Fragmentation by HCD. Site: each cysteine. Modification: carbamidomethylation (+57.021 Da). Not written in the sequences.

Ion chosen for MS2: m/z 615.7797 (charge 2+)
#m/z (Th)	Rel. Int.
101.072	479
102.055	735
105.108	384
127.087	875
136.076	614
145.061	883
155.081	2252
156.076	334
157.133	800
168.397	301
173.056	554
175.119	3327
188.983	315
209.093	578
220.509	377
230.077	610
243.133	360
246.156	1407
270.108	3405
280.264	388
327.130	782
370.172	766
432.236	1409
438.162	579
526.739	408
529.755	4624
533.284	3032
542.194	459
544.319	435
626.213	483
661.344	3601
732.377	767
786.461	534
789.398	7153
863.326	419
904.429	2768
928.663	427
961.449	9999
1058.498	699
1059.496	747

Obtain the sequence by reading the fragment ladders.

Precursor m/z 615.7797, charge 2+, neutral mass 1229.545 Da.

y fragments, read from the C-terminus, starting with one water and one proton (19.018):
y1 175.119: +156.101 = R
y2 246.156: +71.037 = A
y3 432.236: +186.080 = W
y4 533.284: +101.048 = T
y5 661.344: +128.060 = Q
y6 732.377: +71.033 = A
y7 789.398: +57.021 = G
y8 904.429: +115.031 = D
y9 961.449: +57.020 = G
y10 1058.498: +97.049 = P
Interval from the last y ion to the full peptide (MH+): 172.05 = possibly D + G

b series, N-terminal residue first, counted from a proton (1.007):
b? 173.056: +172.049 = possibly D + G
b? 270.108: +97.052 = P
b? 327.130: +57.022 = G

Partial sequence: <gap 172.049>PGDGAQTWAR.

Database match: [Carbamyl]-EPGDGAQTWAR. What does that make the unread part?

- [Carbamyl]-E: calculated 172.048, observed 172.049
The whole peptide comes to 1229.543 Da, against 1229.545 measured.

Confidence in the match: confident, 99%
Peak assignments: 101.07 -> Imm-Q; 102.06 -> Imm-E; 127.09 -> int PG-CO; 145.06 -> a1; 155.08 -> int PG; 173.06 -> b1; 175.12 -> y1; 230.08 -> int GDG; 246.16 -> y2; 270.11 -> b2; 327.13 -> b3; 432.24 -> y3; 529.76 -> y10++; 533.28 -> y4; 661.34 -> y5; 732.38 -> y6; 789.40 -> y7; 904.43 -> y8; 961.45 -> y9; 1058.50 -> y10; 1059.50 -> y10 iso1